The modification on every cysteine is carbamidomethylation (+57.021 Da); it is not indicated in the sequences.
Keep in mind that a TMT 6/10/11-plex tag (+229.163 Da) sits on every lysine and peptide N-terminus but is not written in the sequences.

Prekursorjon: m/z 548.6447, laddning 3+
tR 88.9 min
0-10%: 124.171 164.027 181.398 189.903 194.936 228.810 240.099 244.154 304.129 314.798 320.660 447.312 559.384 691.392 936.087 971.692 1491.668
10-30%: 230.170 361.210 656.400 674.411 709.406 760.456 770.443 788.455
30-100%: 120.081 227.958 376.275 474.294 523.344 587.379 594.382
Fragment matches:
  376.275 y1
  523.344 y2
  594.382 y3
  709.406 y4
  361.210 b1
  474.294 b2
  587.379 b3
  674.411 b4
  788.455 b5
  691.392 y4-H2O
  656.400 b4-H2O
  770.443 b5-H2O
  559.384 a3
  760.456 a5
  120.081 imm. F
  230.170 cleaved tag
First choice: MLLSNFDAFK
Probability: 99%
Formula: C71[13C]8H124N14[15N]2O19S
Calculated monoisotopic mass: 1642.9158 Da
Precursor error: -2.2 ppm
Share of listed intensity explained: 76%
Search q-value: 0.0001
Protein match: GH22837p (neo, Q9VAG2)
Organism: Drosophila melanogaster
Order not fixed by the main ion series: none

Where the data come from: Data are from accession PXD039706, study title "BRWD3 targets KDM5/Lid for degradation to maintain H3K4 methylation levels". In terms of species, the sample is from Drosophila melanogaster. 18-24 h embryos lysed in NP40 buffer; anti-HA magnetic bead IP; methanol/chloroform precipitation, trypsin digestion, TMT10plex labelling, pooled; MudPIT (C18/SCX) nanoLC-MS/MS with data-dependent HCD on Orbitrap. The sample: material: embryos; time: 18-24 h after egg laying; extract: anti-HA immunoprecipitation; mixed conditions: BRWD3-HA IP and Oregon-R control IP, 3 replicates each. Digestion of the proteins employed trypsin. Instrument and fragmentation method: Orbitrap Fusion, HCD.